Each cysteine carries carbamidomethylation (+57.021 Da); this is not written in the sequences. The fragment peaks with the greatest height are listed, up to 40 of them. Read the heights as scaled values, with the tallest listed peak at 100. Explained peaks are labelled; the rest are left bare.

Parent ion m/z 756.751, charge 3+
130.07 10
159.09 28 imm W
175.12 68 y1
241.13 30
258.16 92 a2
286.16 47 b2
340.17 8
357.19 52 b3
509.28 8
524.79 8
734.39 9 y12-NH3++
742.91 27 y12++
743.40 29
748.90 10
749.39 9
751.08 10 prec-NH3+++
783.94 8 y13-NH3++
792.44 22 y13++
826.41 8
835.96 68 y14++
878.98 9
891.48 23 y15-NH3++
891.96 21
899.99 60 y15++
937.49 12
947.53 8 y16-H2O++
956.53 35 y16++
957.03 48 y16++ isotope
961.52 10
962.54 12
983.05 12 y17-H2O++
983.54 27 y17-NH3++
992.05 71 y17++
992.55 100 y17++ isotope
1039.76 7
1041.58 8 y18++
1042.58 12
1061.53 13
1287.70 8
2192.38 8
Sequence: WVAIQSVSAWPEKRGEIRR
Confidence: 90%
Other candidates: none in contention
Modified residues: none; Molecular formula: C102H162N32O27; Matched intensity: 78%; Cleavages seen: 8 of 18; Observed mass: 2267.231 Da; Residues the ladder does not order: S8-R18

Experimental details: Source species: Homo sapiens. Proteolytic enzyme: trypsin. Fragmentation by HCD.